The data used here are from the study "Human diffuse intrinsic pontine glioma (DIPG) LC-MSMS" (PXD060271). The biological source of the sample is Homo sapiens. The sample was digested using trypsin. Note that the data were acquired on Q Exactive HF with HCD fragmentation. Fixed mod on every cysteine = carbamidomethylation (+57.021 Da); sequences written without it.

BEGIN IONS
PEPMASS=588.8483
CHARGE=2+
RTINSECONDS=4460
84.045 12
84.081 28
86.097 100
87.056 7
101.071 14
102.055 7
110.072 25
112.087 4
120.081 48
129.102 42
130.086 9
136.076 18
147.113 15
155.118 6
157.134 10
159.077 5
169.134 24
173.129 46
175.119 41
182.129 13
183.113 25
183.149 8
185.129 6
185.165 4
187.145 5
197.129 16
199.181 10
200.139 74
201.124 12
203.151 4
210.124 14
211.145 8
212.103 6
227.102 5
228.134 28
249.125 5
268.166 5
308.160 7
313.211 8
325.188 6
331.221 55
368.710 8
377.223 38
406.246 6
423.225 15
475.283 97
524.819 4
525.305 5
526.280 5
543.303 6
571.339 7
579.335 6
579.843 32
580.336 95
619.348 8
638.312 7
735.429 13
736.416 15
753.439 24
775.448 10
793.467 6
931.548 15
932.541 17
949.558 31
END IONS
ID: QVPVPLPDRR
Certainty: confident
Modifications: none; Theoretical neutral mass: 1175.6775 Da; Precursor error: +3.9 ppm; Cleavages seen: 7 of 9; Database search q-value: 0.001; Protein: Small ribosomal subunit protein uS7m (MRPS7, Q9Y2R9); Neutral mass: 1175.682 Da
Explained peaks:
mz,ion
84.045,Q-NH3 immonium
86.097,L/I immonium
101.071,a1
112.087,R-NH3 immonium
169.134,VP-CO internal
175.119,y1
183.149,PL-CO internal
197.129,VP internal
200.139,a2
210.124,b2-H2O
211.145,PL internal
228.134,b2
308.160,b3-NH3
313.211,y2-H2O
325.188,b3
331.221,y2
368.710,y6-NH3^2
377.223,y6^2
406.246,b4-H2O
423.225,PLPD internal
475.283,y8^2
524.819,y9^2
543.303,y4
579.843,parent-H2O^2
580.336,parent-NH3^2
619.348,PVPLPD internal
735.429,y6-H2O
736.416,y6-NH3
753.439,y6
931.548,y8-H2O
932.541,y8-NH3
949.558,y8